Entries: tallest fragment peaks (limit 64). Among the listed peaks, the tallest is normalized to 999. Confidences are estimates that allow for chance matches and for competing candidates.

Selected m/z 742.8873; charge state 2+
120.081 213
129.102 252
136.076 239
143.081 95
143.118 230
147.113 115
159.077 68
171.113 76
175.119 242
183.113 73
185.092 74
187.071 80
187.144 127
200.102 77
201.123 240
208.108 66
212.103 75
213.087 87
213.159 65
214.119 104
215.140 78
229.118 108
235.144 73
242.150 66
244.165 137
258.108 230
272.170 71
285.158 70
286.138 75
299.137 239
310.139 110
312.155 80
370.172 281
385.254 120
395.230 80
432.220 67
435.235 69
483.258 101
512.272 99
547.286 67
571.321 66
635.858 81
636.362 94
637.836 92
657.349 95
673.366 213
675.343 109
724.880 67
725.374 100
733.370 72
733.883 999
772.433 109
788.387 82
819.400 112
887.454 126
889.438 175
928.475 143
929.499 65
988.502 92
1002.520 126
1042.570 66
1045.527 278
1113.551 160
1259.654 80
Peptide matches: {"QPTLGTDVGALQER": "near certain, 99%"}
Modified residues: none | Chemical formula: C62H105N19O23 | Calculated mass: 1483.7631 Da | Mass error: -2.0 ppm | Matched intensity: 30% | Cleavages seen: 8 of 13 | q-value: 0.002 | Specificity: one end was not made by the enzyme
Peak identities: 175.12 -> y1; 432.22 -> y3; 673.37 -> y6; 772.43 -> y7; 887.45 -> y8; 988.50 -> y9; 1045.53 -> y10; 1259.65 -> y12; 435.24 -> y8-H2O^2; 208.11 -> b2-H2O; 310.14 -> b3-NH3; 733.88 -> precursor-H2O^2; 242.15 -> GAL internal

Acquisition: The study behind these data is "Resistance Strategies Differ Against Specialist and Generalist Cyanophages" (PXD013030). Recorded for this sample: organism: Synechococcus; treatment: cyanophage infection. The proteins underwent trypsin digestion. Spectra were acquired by HCD fragmentation; the instrument was Q Exactive.